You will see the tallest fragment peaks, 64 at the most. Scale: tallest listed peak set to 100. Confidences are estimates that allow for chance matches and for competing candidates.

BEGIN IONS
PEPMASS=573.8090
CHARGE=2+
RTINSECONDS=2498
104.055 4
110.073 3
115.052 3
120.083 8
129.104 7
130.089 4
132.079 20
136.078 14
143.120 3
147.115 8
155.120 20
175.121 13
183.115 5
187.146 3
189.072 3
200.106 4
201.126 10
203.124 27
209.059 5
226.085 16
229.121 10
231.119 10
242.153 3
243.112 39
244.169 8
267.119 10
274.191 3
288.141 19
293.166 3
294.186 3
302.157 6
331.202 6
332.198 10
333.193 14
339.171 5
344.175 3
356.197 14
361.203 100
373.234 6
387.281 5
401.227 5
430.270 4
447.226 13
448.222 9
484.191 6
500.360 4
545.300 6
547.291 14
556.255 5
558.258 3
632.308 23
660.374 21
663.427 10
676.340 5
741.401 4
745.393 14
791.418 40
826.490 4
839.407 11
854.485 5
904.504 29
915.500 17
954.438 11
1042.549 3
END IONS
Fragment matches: 175.121: y1 | 333.193: y3 | 448.222: y4 | 547.291: y5 | 660.374: y6 | 791.418: y7 | 904.504: y8 | 243.112: b2 | 356.197: b3 | 226.085: b2-NH3 | 339.171: b3-NH3 | 104.055: immonium M
Sequence: NQIMLVDSAR (confident, 99%)
Modifications: none
Chemical formula: C47H83N15O16S
Monoisotopic mass: 1145.5863 Da
Precursor error: +14.9 ppm
Matched intensity: 30%
Bond coverage: 7 of 9
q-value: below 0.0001
Observed mass: 1145.603 Da
Residues whose order the peaks leave open: N1-Q2, S8-A9

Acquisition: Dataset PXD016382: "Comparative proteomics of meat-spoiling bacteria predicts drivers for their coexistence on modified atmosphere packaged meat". Sample conditions: material: bacterial cells; medium: meat simulation medium; time: exponential growth phase. The digestion used trypsin. These are HCD spectra acquired on Q Exactive HF-X.